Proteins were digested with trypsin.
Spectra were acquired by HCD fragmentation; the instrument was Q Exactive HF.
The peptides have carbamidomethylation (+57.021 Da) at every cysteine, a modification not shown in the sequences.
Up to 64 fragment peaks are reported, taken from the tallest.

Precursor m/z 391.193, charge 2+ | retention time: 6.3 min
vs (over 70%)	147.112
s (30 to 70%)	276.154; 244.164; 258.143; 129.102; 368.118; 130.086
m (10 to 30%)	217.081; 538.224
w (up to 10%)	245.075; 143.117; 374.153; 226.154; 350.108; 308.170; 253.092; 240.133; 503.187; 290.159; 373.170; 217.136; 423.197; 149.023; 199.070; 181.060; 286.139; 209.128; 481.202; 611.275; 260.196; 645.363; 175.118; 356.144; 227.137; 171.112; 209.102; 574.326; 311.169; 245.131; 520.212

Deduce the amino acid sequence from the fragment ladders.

Precursor: m/z 391.193; charge: 2+; neutral mass: 780.371 Da.

y series, reading in from the C-terminus, initial value water plus a proton (19.018):
y1 147.112: +128.094 = K
y2 244.164: +97.052 = P
y(n) 611.275: +367.111 = unidentified residues
Final y -> MH+: 170.10 = a gap, perhaps A + V, or G + L/I

Here is the b series, read from the N-terminus and starting from a proton (1.007):
b2 171.112: +170.105 = a gap, perhaps A + V, or G + L/I
b3 308.170: +137.058 = H
b4 423.197: +115.027 = D
b5 538.224: +115.027 = D
The last b ion falls 225.14 short of MH+ minus water, which corresponds to a gap, perhaps K + P

What the steps support is [170.105 Da]HDDPK; they leave the rest open.

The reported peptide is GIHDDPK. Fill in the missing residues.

Gap 170.105 -> GI (170.106)
The peptide's calculated mass is 780.377 Da.

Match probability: 0.98
Labelled peaks: 129.102 -> y1-H2O; 130.086 -> y1-NH3; 143.117 -> a2; 147.112 -> y1; 171.112 -> b2; 226.154 -> y2-H2O; 227.137 -> y2-NH3; 244.164 -> y2; 253.092 -> int(HD); 290.159 -> b3-H2O; 308.170 -> b3; 368.118 -> int(HDD); 423.197 -> b4; 481.202 -> int(IHDD); 520.212 -> b5-H2O; 538.224 -> b5; 611.275 -> y5